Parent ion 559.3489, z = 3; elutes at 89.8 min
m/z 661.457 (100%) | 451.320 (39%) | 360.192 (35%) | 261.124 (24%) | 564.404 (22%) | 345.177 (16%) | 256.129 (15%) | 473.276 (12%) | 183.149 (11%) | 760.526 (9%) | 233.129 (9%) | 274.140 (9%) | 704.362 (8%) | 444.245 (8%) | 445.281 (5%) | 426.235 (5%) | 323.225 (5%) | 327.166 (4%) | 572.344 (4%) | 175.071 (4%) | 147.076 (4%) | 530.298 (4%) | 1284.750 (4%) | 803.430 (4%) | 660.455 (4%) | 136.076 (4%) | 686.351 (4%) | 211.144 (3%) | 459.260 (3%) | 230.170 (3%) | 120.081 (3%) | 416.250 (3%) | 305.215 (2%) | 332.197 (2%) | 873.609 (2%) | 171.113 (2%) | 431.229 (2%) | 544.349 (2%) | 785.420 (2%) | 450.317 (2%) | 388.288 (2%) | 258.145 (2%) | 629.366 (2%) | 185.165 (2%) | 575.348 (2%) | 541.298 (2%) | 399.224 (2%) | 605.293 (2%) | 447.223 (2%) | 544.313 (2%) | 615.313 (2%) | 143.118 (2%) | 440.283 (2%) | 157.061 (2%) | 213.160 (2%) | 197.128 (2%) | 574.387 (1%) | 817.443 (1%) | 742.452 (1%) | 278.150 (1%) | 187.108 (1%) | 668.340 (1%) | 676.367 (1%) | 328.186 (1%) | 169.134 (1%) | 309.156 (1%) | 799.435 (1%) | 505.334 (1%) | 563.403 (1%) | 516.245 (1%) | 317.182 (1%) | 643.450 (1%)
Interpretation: SSVAVPYVIVPLK(+304.21)
Confidence: 0.99
PTMs: a TMTpro tag on K13; Molecular formula: C74[13C]7H135N15[15N]2O20; Calculated mass: 1675.0245 Da; Precursor mass error: +0.2 ppm; Matched intensity: 86%; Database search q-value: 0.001; Residues whose order the peaks leave open: none
Fragment assignments:
y1	451.320
y2	564.404
y3	661.457
y4	760.526
y5	873.609
b2	175.071
b3	274.140
b4	345.177
b5	444.245
b6	541.298
b7	704.362
b8	803.430
y3-H2O	643.450
b2-H2O	157.061
b3-H2O	256.129
b4-H2O	327.166
b5-H2O	426.235
b7-H2O	686.351
b8-H2O	785.420
a2	147.076
a4	317.182
a5	416.250
a7	676.367
int(VA-CO)	143.118
int(VP-CO)	169.134
int(VA)	171.113
int(PL-CO)	183.149
int(VI-CO)	185.165
int(SV)	187.108
int(VP)	197.128
int(PL)	211.144
int(VI)	213.160
int(PY-CO)	233.129
int(SVA)	258.145
int(PY)	261.124
int(VPY)	360.192
int(AVPY)	431.229
int(VPYV)	459.260
int(PYVI)	473.276
int(PYVIV)	572.344
immonium Y	136.076
whole tag	305.215

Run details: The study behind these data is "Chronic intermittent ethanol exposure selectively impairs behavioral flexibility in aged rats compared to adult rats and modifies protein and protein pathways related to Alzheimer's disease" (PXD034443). Sample: Rattus norvegicus. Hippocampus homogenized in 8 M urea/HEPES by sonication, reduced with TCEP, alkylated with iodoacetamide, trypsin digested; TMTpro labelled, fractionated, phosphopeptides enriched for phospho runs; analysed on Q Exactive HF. Recorded for this sample: material: hippocampus; time: young adult (8 weeks old at start); tmt mix: ethanol gavage and water gavage rats; fraction: 12. The digestion used trypsin. Run on Q Exactive HF.